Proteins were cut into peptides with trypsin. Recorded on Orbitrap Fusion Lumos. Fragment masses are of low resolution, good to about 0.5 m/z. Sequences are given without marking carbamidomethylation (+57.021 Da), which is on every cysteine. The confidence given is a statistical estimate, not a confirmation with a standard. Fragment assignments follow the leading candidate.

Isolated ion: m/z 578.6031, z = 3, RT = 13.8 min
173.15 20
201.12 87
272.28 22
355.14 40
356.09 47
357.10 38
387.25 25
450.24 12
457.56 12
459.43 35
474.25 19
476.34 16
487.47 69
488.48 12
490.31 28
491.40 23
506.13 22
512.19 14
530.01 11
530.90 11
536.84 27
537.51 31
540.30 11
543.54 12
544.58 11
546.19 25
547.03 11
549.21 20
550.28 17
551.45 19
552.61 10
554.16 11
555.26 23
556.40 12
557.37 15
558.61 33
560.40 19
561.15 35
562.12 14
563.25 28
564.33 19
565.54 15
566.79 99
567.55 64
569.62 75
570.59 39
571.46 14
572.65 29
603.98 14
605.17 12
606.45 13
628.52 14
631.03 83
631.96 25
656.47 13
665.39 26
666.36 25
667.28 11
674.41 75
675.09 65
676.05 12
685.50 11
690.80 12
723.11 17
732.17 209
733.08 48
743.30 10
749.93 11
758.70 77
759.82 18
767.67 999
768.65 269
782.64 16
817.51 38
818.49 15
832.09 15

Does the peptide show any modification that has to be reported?
None to report.

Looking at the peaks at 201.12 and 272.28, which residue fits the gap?
Gap: 71.16 | Match: alanine (A) | Residue mass: 71.04

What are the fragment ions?
817.51 y7; 487.47 y8^2; 536.84 y9^2; 631.03 y11^2; 674.41 y12^2; 732.17 y13^2; 767.67 y14^2; 201.12 b2; 272.28 b3; 173.15 a2; 818.49 y7 isotope

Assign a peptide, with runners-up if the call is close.
AEADSTSVRPEDATER (0.99)

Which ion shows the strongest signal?
Identity of m/z 767.67: y14^2 - the last 14 residues (ADSTSVRPEDATER), charge 2+.